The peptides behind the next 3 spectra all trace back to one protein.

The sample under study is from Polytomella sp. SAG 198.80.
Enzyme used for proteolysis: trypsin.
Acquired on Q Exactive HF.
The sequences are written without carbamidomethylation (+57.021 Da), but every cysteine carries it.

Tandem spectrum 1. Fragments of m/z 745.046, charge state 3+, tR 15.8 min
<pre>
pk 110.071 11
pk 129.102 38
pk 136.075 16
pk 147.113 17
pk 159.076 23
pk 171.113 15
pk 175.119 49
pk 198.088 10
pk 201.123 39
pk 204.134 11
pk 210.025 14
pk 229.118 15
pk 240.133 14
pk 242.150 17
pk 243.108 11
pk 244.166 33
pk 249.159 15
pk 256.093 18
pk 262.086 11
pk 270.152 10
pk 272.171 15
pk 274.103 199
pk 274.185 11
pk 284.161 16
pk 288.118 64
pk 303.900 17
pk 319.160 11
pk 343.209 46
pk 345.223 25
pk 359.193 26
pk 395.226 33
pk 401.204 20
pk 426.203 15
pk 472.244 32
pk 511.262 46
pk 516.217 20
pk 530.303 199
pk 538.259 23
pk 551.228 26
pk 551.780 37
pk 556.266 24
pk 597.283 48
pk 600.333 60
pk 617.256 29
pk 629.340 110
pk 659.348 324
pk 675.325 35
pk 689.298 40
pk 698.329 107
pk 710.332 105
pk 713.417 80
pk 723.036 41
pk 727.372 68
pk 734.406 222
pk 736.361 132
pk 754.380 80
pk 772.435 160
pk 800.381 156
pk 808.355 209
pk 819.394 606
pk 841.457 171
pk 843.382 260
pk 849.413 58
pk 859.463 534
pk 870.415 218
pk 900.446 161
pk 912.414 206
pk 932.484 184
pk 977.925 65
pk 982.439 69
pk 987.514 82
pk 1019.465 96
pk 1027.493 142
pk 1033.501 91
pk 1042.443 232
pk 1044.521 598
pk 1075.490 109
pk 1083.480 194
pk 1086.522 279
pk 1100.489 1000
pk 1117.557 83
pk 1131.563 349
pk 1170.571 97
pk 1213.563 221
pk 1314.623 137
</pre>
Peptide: KSAEIALQNM[+15.9949]SGQSIEGQAVR
Probability correct: 99%
Assigned peaks:
175.119: y_1
274.185: y_2
345.223: y_3
530.303: y_5
659.348: y_6
772.435: y_7
859.463: y_8
987.514: y_9
1131.563: y_11
600.333: b_6
713.417: b_7
551.780: b_10^2
841.457: y_8-18
900.446: y_17-18^2
1044.521: y_20-17^2
288.118: int(SAE)
401.204: int(SAEI)

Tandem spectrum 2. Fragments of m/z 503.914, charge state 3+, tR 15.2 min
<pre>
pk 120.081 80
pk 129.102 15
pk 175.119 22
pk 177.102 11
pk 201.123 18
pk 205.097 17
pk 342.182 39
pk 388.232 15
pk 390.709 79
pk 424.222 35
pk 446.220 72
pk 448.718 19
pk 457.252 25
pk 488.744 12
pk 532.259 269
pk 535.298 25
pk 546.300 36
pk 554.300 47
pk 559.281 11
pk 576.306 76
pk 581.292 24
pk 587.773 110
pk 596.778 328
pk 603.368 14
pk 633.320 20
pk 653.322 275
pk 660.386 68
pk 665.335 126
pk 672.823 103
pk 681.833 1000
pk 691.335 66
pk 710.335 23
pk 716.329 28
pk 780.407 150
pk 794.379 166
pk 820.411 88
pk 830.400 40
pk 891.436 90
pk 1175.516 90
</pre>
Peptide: FGLESERDNSLSR
Probability correct: 99%
Assigned peaks:
175.119: y_1
576.306: y_5
691.335: y_6
424.222: y_7^2
488.744: y_8^2
532.259: y_9^2
596.778: y_10^2
653.322: y_11^2
681.833: y_12^2
205.097: b_2
559.281: y_5-17
1175.516: y_10-17
587.773: y_10-18^2
672.823: y_12-18^2
177.102: a_2
201.123: int(SL)
120.081: immonium F

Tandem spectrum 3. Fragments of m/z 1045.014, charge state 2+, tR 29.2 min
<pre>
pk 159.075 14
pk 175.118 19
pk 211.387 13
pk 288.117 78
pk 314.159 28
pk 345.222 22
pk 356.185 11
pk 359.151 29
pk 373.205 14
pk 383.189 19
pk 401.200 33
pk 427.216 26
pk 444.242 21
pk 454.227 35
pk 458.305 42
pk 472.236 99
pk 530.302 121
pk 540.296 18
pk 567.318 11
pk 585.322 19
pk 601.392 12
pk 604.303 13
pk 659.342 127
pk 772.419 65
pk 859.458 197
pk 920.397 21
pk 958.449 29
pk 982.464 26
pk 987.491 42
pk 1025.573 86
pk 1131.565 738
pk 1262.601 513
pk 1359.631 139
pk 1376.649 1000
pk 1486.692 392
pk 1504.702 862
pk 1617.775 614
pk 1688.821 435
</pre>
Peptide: SAEIALQNMSGQSIEGQAVR
Probability correct: 99%
Assigned peaks:
175.118: y_1
345.222: y_3
530.302: y_5
659.342: y_6
772.419: y_7
859.458: y_8
1131.565: y_11
1262.601: y_12
1376.649: y_13
1504.702: y_14
1617.775: y_15
1688.821: y_16
159.075: b_2
288.117: b_3
401.200: b_4
472.236: b_5
585.322: b_6
958.449: b_9
1359.631: y_13-17
1486.692: y_14-18
383.189: b_4-18
454.227: b_5-18
373.205: a_4
444.242: a_5

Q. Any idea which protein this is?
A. RRM domain-containing protein (PPAR00522_LOCUS2162, A0A7S0YE99, Polytomella parva).

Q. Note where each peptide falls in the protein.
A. FGLESERDNSLSR (56-68), KSAEIALQNMSGQSIEGQAVR (157-177), SAEIALQNMSGQSIEGQAVR (158-177).

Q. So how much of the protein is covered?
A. A total of 34 of 327 residues (10%).